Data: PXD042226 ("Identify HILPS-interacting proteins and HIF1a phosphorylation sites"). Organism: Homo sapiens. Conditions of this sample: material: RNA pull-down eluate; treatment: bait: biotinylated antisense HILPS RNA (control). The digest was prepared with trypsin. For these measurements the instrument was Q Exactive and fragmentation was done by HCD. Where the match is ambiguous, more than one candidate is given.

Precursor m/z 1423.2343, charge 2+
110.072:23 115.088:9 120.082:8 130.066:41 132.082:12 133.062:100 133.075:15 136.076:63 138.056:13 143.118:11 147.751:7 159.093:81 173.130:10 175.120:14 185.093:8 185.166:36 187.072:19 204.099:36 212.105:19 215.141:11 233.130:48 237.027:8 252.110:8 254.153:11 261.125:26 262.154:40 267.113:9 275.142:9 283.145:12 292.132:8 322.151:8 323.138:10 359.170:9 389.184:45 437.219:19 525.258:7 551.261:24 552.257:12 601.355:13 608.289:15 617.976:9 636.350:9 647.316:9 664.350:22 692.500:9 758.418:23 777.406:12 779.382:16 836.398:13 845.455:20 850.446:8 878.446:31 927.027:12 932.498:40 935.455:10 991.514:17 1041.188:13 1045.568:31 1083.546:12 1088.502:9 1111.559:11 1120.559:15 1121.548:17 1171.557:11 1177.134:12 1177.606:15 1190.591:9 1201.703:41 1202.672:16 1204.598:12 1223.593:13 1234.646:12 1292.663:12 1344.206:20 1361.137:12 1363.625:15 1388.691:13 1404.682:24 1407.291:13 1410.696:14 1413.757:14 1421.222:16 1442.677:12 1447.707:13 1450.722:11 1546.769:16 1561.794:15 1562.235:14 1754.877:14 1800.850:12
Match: PNFNGNTLDNDIMLIKLSSPATLNSR (favoured)
Fragment assignments: immonium F (120.082), y1 (175.120), b2 (212.105), y2 (262.154), b3 (359.170), y7 (758.418), y8 (845.455), y9 (932.498), y10 (1045.568), b24 2+ (1292.663)